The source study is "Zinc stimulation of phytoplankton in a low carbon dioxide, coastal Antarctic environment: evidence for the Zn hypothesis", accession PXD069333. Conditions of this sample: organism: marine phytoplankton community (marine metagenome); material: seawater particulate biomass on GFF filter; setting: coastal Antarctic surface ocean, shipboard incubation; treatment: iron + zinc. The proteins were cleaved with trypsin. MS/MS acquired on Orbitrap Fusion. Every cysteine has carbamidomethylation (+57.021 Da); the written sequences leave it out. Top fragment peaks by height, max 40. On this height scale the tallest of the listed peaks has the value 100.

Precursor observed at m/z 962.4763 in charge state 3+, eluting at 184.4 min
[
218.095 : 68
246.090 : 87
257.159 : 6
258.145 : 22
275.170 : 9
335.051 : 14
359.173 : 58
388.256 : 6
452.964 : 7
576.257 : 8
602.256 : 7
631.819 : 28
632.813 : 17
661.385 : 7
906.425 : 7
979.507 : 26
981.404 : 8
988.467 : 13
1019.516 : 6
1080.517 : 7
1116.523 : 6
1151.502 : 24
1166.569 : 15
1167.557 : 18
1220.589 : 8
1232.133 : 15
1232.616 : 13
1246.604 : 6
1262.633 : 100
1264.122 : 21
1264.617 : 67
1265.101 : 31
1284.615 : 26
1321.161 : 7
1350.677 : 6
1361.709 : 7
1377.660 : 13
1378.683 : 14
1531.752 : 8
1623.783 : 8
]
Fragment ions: 218.095 is a2 | 246.090 is b2 | 257.159 is y2-H2O | 258.145 is y2-NH3 | 275.170 is y2 | 359.173 is b3 | 388.256 is y3 | 602.256 is int(PADGNF) | 631.819 is y12++ | 661.385 is y6 | 979.507 is y9 | 981.404 is b10 | 1151.502 is b12 | 1220.589 is y24++ | 1262.633 is y12 | 1264.122 is y25++ | 1361.709 is y13 | 1377.660 is b14 | 1623.783 is b16
First choice: NMISGAAQADVALLM[Oxidation]VPADGNFTTAIQK + a sodium ion in place of a proton (+21.982 Da) (site open)
Confidence: 40%
Close rivals: other [60%]
Precursor neutral mass: 2884.407 Da